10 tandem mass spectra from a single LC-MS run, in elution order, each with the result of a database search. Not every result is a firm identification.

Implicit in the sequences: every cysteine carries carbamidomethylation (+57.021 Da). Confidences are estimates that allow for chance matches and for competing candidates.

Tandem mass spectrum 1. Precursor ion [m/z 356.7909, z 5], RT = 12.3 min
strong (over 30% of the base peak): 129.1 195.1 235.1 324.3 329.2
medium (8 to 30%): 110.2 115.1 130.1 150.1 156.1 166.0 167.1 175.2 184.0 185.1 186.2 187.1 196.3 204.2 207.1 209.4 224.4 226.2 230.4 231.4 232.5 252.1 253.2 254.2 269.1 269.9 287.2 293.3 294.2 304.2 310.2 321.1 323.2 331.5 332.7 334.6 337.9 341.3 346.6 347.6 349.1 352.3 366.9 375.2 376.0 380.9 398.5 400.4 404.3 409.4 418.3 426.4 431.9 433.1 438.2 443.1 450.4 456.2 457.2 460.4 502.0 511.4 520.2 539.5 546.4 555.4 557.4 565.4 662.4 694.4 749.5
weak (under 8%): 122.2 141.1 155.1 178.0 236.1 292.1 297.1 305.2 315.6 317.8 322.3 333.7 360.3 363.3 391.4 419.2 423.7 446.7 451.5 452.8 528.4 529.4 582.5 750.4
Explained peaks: no ion series assigned
Rank 1: no peptide assigned

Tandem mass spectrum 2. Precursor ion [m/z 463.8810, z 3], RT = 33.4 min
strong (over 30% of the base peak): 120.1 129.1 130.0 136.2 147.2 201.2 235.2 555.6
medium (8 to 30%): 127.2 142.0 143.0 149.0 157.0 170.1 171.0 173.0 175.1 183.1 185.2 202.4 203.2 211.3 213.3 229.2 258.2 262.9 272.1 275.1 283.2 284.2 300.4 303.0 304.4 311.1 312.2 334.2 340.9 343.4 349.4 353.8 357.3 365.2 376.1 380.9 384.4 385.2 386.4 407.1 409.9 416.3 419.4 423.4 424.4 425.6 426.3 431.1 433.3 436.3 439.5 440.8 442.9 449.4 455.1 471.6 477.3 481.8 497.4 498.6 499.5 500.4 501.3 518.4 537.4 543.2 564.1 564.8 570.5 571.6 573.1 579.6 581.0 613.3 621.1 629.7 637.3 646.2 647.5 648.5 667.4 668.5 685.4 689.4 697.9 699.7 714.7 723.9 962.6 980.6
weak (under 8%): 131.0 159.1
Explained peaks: no ion series assigned
Rank 1: unknown

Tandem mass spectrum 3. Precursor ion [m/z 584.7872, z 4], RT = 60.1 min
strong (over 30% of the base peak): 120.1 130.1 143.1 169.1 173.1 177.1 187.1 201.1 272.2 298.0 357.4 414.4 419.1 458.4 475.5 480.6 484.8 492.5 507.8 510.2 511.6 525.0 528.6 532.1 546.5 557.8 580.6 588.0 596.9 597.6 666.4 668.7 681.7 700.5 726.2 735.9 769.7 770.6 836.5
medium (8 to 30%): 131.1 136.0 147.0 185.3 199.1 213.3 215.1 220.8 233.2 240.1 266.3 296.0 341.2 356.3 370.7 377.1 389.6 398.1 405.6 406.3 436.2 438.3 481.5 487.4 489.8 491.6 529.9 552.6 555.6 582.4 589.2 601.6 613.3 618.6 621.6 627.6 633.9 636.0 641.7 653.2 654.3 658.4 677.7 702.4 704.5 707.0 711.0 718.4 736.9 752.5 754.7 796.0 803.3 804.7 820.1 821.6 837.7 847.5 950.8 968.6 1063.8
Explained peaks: no ion series assigned
Rank 1: no peptide assigned

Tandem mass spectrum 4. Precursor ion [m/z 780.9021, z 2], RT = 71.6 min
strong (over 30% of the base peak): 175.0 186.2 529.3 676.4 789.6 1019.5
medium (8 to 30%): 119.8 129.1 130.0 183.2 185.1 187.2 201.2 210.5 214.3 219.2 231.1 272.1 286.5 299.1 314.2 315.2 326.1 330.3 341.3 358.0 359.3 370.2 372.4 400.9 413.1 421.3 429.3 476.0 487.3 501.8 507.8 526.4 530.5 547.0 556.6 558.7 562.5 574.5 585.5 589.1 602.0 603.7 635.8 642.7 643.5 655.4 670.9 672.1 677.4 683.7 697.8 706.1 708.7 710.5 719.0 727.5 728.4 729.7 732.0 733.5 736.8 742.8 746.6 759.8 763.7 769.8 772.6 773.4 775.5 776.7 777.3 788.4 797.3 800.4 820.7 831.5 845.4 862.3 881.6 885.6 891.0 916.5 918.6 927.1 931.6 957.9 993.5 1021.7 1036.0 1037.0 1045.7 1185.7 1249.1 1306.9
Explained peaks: 175.0 [y1 +R], 529.3 [y4 +PEQ], 676.4 [y5 +F], 789.6 [y6 +L], 918.6 [y7 +E], 1019.5 [y8 +T], 185.1 [b2 +IA], 314.2 [b3 +E], 885.6 [b8], 530.5 [y4 iso1], 677.4 [y5 iso1]
Rank 1: IAEEVTELFPEQR, fairly high, 85%

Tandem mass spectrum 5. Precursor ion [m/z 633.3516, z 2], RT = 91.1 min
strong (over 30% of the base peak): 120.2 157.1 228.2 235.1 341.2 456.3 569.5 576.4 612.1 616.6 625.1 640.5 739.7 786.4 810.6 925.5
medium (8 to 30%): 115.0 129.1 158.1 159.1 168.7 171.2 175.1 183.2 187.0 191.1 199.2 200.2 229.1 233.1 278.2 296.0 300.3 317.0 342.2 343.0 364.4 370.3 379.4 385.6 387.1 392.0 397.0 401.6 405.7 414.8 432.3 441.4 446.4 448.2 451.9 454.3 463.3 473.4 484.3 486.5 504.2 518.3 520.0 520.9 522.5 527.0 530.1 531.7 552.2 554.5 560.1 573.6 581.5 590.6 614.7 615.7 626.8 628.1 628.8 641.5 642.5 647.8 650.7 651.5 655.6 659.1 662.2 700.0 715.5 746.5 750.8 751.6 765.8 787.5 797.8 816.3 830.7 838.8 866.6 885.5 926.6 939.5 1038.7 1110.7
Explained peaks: no ion series assigned
Rank 1: unknown

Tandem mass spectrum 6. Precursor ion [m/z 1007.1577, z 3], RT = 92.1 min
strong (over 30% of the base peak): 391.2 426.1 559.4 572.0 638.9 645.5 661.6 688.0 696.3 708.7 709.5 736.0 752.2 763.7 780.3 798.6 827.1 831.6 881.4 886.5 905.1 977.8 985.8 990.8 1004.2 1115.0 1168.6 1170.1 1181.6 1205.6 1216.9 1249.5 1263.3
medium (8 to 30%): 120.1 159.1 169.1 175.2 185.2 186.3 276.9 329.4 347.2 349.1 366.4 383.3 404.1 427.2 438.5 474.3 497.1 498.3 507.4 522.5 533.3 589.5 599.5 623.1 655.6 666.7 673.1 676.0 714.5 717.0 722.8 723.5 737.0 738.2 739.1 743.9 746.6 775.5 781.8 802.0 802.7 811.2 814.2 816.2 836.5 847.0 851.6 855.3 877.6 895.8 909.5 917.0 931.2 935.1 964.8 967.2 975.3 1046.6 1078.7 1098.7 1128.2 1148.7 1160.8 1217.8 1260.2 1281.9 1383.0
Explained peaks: no ion series assigned
Rank 1: unidentified

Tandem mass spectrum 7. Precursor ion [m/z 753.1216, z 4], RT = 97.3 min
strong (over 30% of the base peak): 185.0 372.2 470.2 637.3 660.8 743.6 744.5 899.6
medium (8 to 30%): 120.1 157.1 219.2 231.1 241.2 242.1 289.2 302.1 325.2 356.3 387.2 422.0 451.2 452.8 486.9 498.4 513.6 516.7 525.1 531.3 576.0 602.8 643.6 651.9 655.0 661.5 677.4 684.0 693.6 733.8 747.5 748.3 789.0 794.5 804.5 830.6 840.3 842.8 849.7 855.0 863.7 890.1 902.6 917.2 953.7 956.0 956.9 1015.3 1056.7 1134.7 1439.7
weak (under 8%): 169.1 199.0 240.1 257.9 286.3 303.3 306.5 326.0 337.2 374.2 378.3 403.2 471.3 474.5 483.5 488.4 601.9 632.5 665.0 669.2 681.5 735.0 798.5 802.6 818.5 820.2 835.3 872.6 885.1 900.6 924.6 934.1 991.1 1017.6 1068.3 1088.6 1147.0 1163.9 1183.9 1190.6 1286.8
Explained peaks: 289.2 [y2 +NR], 531.3 [y4 +LE], 743.6 [y6 +PD], 372.2 [y6++], 842.8 [y7 +V], 422.0 [y7++], 899.6 [y8 +G], 1147.0 [y21++], 185.0 [b2 +LA], 387.2 [b4 +AM], 1439.7 [b13], 804.5 [b15++ +PA], 840.3 [b16++ +A], 498.4 [b5-H2O], 488.4 [a5], 120.1 [imm F], 744.5 [y6 iso1], 900.6 [y8 iso1]
Rank 1: LAAMEAMWHTEPAPAAFTAIGVPDLENR, fairly high, 90%

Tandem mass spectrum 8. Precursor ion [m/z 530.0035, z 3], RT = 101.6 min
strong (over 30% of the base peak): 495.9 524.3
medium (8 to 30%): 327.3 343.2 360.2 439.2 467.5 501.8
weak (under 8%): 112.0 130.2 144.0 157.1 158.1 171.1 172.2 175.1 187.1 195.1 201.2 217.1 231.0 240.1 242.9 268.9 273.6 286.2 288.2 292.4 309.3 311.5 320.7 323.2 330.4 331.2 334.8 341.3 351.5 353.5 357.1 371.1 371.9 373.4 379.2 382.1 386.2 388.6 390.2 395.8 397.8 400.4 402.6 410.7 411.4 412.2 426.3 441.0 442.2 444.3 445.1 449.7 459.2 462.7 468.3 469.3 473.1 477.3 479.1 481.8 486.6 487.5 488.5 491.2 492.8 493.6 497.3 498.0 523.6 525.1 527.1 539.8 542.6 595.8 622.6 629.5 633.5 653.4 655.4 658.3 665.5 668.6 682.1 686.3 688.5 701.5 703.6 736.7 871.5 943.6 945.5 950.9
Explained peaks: no ion series assigned
Rank 1: unknown

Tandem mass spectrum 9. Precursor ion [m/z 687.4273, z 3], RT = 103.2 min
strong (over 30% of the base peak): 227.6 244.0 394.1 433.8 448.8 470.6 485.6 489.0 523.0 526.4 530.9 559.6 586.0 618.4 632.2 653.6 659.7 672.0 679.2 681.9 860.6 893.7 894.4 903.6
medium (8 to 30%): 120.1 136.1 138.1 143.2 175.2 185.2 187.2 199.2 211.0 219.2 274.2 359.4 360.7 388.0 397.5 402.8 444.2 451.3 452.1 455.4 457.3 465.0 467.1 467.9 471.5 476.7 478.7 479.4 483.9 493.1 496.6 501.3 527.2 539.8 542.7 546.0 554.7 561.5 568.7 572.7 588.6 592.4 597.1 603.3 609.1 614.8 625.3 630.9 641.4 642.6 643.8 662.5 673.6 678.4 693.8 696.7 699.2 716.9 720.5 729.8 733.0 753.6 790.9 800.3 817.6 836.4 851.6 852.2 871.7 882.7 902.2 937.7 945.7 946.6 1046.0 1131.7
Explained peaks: no ion series assigned
Rank 1: none found

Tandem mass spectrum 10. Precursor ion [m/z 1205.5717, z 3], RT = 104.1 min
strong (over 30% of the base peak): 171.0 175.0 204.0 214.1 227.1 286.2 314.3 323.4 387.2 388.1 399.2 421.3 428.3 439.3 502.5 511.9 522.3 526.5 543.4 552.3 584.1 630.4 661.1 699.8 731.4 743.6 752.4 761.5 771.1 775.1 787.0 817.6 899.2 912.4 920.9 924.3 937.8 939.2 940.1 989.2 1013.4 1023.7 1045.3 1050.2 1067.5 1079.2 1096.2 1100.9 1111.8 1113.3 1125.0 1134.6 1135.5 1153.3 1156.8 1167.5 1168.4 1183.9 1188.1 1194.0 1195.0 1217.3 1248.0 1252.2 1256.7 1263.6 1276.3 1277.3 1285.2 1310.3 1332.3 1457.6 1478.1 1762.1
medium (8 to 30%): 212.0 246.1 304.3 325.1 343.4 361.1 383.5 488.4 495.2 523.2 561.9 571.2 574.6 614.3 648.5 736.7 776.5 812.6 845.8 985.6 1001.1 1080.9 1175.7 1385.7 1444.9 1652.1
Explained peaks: no ion series assigned
Rank 1: unknown

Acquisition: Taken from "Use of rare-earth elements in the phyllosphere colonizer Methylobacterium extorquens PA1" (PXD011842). In terms of species, the sample is from Methylorubrum extorquens PA1. Sample conditions: strain: PA1; material: bacterial cells. The protein sample was treated with trypsin for digestion. Mass spectrometer: Orbitrap Fusion. Fragmentation method: HCD. Expect fragment mass errors of up to 0.5 m/z.